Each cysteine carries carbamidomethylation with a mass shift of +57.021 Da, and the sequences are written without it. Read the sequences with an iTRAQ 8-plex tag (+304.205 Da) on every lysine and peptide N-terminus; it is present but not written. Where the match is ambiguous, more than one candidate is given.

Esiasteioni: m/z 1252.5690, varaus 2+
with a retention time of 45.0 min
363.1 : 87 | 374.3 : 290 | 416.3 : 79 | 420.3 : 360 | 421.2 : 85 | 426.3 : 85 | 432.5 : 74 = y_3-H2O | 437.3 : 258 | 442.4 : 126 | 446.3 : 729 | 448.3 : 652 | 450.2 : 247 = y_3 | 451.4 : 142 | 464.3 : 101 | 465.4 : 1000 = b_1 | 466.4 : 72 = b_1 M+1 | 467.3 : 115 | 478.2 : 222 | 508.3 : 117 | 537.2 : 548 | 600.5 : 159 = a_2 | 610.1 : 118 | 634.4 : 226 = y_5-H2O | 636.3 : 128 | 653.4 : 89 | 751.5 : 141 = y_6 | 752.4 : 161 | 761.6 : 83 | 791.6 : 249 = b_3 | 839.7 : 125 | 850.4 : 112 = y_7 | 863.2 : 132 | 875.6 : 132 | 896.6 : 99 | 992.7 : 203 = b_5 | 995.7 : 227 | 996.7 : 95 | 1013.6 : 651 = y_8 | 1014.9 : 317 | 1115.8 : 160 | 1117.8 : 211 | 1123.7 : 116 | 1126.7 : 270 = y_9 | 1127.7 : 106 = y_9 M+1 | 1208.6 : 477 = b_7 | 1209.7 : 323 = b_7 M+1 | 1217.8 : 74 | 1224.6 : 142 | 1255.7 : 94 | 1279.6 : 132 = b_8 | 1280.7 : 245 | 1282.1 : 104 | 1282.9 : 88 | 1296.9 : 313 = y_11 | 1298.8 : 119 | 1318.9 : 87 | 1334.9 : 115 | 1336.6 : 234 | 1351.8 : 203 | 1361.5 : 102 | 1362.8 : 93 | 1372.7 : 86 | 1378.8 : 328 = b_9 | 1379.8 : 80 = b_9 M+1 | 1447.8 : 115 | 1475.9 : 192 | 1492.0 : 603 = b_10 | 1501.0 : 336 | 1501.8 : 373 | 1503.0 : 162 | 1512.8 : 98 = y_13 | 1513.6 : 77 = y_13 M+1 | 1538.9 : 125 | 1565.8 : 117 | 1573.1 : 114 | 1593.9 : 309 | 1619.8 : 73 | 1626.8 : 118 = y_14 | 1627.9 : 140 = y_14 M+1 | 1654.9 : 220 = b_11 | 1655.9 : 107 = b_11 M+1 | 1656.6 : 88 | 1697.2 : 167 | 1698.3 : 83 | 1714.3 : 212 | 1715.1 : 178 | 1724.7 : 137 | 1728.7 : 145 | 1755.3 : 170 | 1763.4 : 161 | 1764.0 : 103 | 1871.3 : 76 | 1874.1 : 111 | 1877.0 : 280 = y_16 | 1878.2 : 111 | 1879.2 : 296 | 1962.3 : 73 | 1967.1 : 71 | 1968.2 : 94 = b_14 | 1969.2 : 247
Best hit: CYYSNTDAVIYVVDSCDR (confidence 0.99)
Molecular formula: C100[13C]7H162N27[15N]O37S2
Theoretical neutral mass: 2503.1302 Da
Precursor mass error: -2.7 ppm
Bonds covered: 13 of 17
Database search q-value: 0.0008
Order not fixed by the main ion series: T6-D7, V13-D14, C16-R18

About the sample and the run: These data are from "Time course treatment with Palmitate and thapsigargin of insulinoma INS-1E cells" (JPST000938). Sample from Rattus rattus. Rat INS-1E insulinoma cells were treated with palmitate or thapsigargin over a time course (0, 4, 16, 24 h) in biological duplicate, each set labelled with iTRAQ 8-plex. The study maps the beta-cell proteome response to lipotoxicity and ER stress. Cleaved with trypsin. Peptides were fragmented with CID and the spectra were recorded on LTQ Orbitrap Velos. The fragment scans are low resolution (about ±0.5 m/z).